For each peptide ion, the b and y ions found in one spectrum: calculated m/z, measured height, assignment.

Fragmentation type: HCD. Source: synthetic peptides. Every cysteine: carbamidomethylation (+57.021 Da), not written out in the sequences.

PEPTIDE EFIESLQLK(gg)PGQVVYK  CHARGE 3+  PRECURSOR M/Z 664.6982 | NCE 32
147.113 : 5% [y1]
277.118 : 12% [b2]
310.176 : 9% [y2]
390.202 : 2% [b3]
395.727 : 11% [y7^2]
409.245 : 7% [y3]
508.313 : 3% [y4]
516.795 : 9% [y8^2]
519.245 : 1% [b4]
573.338 : 2% [y9^2]
606.277 : 1% [b5]
636.372 : 1% [y5]
637.367 : 2% [y10^2]
693.393 : 7% [y6]
693.909 : 1% [y11^2]
719.361 : 1% [b6]
737.425 : 2% [y12^2]
790.446 : 100% [y7]
801.946 : 2% [y13^2]
847.420 : 2% [b7]
858.488 : 2% [y14^2]
960.504 : 1% [b8]
1032.584 : 10% [y8]
1145.668 : 5% [y9]
1273.726 : 2% [y10]

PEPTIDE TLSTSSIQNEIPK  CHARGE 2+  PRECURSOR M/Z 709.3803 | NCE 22
147.113 : 5% [y1]
215.139 : 58% [b2]
244.166 : 100% [y2]
302.171 : 15% [b3]
357.250 : 13% [y3]
403.219 : 4% [b4]
486.292 : 3% [y4]
490.251 : 4% [b5]
508.275 : 4% [y9^2]
558.798 : 4% [y10^2]
577.283 : 3% [b6]
600.335 : 13% [y5]
602.314 : 33% [y11^2]
658.856 : 2% [y12^2]
690.367 : 3% [b7]
728.394 : 26% [y6]
818.425 : 3% [b8]
841.478 : 13% [y7]
928.510 : 23% [y8]
932.468 : 1% [b9]
1015.542 : 23% [y9]
1061.511 : 6% [b10]
1116.589 : 16% [y10]
1174.595 : 16% [b11]
1203.622 : 57% [y11]

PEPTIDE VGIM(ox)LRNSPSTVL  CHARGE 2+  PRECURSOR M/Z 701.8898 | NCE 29
132.102 : 36% [y1]
157.097 : 7% [b2]
231.170 : 60% [y2]
270.181 : 18% [b3]
417.217 : 16% [b4]
444.242 : 27% [b8^2]
492.768 : 29% [b9^2]
516.303 : 49% [y5]
536.284 : 20% [b10^2]
586.808 : 56% [b11^2]
636.342 : 27% [b12^2]
652.356 : 7% [y12^2]
686.402 : 13% [b6]
800.445 : 13% [b7]
873.479 : 11% [y8]
887.477 : 100% [b8]
986.563 : 18% [y9]
1071.562 : 24% [b10]
1133.598 : 22% [y10]
1172.609 : 67% [b11]
1303.704 : 7% [y12]

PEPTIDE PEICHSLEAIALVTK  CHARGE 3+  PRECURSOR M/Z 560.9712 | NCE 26
147.113 : 30% [y1]
227.103 : 30% [b2]
248.160 : 45% [y2]
319.142 : 15% [b5^2]
347.229 : 15% [y3]
362.658 : 81% [b6^2]
419.200 : 40% [b7^2]
483.721 : 94% [b8^2]
519.240 : 94% [b9^2]
531.350 : 55% [y5]
575.782 : 15% [b10^2]
591.348 : 9% [y11^2]
611.300 : 60% [b11^2]
637.276 : 13% [b5]
644.434 : 55% [y6]
671.363 : 30% [y12^2]
715.471 : 85% [y7]
717.376 : 34% [b13^2]
724.308 : 13% [b6]
727.905 : 92% [y13^2]
792.427 : 68% [y14^2]
844.514 : 100% [y8]
957.598 : 36% [y9]
1044.630 : 26% [y10]

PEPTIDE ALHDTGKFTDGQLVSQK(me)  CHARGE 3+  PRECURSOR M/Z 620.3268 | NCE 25
161.128 : 8% [y1]
185.128 : 8% [b2]
322.187 : 42% [b3]
362.193 : 4% [b7^2]
376.219 : 23% [y3]
435.727 : 12% [b8^2]
437.214 : 12% [b4]
475.287 : 38% [y4]
486.251 : 15% [b9^2]
495.267 : 4% [y9^2]
538.262 : 8% [b5]
543.764 : 38% [b10^2]
568.801 : 8% [y10^2]
572.275 : 4% [b11^2]
588.372 : 38% [y5]
595.283 : 4% [b6]
636.304 : 23% [b12^2]
661.359 : 15% [y12^2]
692.846 : 23% [b13^2]
711.883 : 35% [y13^2]
716.430 : 12% [y6]
723.378 : 12% [b7]
742.381 : 8% [b14^2]
769.396 : 100% [y14^2]
773.452 : 46% [y7]
837.926 : 58% [y15^2]
870.447 : 4% [b8]
888.479 : 27% [y8]
989.526 : 23% [y9]
1136.595 : 8% [y10]